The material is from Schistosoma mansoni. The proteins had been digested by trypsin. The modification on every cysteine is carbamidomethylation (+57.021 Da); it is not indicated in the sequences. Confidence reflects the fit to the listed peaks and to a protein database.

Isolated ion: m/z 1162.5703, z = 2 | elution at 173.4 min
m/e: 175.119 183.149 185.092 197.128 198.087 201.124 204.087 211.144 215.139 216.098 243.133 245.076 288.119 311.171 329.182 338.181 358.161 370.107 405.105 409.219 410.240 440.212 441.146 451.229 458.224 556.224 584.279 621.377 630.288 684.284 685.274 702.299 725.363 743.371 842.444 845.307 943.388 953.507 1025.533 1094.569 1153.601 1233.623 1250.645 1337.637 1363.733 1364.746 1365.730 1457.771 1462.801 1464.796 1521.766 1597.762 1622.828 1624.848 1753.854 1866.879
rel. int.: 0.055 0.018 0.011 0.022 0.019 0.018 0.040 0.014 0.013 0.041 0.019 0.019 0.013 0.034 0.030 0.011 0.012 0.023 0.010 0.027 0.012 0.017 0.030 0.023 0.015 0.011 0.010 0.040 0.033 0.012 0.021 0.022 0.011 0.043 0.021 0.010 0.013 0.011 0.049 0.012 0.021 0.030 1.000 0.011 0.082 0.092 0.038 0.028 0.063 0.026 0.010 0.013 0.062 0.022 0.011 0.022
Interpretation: NTLEDECVIPGAGAFELVAYR
Confidence in the match: 99%
Alternatives: nothing close
Mods: only the fixed ones | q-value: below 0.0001
Marked peaks: 175.119 y1 | 183.149 int(IP-CO) | 197.128 int(TL-H2O) | 198.087 b2-H2O | 211.144 int(IP) | 215.139 int(TL) | 216.098 b2 | 243.133 int(LE) | 245.076 int(ED) | 311.171 b3-H2O | 329.182 b3 | 338.181 y2 | 358.161 int(LED) | 405.105 int(DEC) | 409.219 y3 | 440.212 b4-H2O | 458.224 b4 | 556.224 b5-NH3 | 621.377 y5 | 684.284 b6-H2O | 685.274 b6-NH3 | 702.299 b6 | 845.307 b7-NH3 | 943.388 b8-H2O | 1025.533 y9 | 1153.601 y11 | 1233.623 y12-NH3 | 1250.645 y12 | 1363.733 y13 | 1364.746 y13 iso1 | 1462.801 y14 | 1622.828 y15 | 1866.879 y17